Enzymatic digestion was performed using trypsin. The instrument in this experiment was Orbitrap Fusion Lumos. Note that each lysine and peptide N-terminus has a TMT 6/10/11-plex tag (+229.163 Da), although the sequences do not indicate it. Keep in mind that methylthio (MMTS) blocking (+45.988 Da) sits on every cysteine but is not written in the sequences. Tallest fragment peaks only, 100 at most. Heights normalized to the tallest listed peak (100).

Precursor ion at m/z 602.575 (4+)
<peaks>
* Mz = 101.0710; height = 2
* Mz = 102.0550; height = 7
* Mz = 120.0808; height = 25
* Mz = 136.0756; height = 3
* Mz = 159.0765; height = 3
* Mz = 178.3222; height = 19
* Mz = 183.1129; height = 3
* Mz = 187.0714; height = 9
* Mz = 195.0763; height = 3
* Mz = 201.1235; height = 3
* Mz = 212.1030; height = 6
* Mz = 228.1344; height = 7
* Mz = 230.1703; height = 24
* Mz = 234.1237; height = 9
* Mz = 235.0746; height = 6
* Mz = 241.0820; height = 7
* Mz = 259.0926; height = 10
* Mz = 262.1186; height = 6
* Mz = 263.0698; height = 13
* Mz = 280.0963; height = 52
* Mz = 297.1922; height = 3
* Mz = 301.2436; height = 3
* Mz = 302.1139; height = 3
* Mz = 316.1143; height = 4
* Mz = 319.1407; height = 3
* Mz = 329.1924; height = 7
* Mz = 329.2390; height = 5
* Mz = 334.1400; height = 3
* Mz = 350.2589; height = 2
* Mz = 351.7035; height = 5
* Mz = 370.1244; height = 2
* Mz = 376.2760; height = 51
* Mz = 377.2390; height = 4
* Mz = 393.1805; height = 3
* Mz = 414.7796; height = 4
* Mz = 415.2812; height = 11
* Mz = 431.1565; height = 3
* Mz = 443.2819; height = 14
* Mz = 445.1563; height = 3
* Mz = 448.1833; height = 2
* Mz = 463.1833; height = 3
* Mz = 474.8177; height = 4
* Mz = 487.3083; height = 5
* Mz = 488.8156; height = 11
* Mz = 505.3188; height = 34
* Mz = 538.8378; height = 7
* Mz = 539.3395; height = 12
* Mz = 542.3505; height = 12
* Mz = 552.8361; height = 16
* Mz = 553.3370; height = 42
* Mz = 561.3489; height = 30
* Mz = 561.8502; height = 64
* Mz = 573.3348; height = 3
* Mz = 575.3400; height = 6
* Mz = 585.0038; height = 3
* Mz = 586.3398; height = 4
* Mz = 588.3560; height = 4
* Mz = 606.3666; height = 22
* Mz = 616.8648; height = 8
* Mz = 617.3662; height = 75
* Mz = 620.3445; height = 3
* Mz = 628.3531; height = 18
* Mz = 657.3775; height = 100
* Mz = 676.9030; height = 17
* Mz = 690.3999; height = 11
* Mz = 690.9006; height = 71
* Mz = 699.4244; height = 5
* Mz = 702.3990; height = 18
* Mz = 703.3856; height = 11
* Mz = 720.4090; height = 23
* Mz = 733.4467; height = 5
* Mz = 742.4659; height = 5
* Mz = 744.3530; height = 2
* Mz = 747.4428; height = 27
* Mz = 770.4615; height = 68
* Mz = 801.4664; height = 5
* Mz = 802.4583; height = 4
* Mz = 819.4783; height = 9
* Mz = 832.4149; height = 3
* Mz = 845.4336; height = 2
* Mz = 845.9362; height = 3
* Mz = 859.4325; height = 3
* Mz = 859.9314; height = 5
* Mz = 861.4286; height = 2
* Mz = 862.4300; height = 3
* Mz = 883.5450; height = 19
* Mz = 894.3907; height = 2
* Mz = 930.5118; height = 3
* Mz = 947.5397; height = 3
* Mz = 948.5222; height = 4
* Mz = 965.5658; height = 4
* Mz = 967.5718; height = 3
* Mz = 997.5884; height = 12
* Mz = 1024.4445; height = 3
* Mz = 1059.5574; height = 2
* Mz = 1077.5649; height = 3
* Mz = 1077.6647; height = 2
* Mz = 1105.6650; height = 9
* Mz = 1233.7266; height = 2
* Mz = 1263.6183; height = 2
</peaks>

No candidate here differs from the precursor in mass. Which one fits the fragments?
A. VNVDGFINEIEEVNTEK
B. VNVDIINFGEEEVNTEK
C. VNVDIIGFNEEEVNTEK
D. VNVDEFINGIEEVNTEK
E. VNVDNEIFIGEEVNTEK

VNVDIINFGEEEVNTEK, candidate B. b and y ions matched to peaks: 11 for A, 15 for B, 13 for C, 11 for D and 11 for E.

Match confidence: high
Peak assignments: 376.2760 = y1; 505.3188 = y2; 606.3666 = y3; 720.4090 = y4; 819.4783 = y5; 948.5222 = y6; 1077.5649 = y7; 1263.6183 = y9; 329.2390 = b1; 443.2819 = b2; 542.3505 = b3; 657.3775 = b4; 770.4615 = b5; 883.5450 = b6; 997.5884 = b7; 487.3083 = y2-H2O; 588.3560 = y3-H2O; 702.3990 = y4-H2O; 703.3856 = y4-NH3; 351.7035 = y4-H2O²⁺; 801.4664 = y5-H2O; 802.4583 = y5-NH3; 930.5118 = y6-H2O; 1059.5574 = y7-H2O; 301.2436 = a1; 742.4659 = a5; 316.1143 = int. GEE; 319.1407 = int. NFG; 334.1400 = int. FGE; 445.1563 = int. GEEE; 448.1833 = int. NFGE; 463.1833 = int. FGEE; 102.0550 = immonium E; 120.0808 = immonium F; 230.1703 = cleaved tag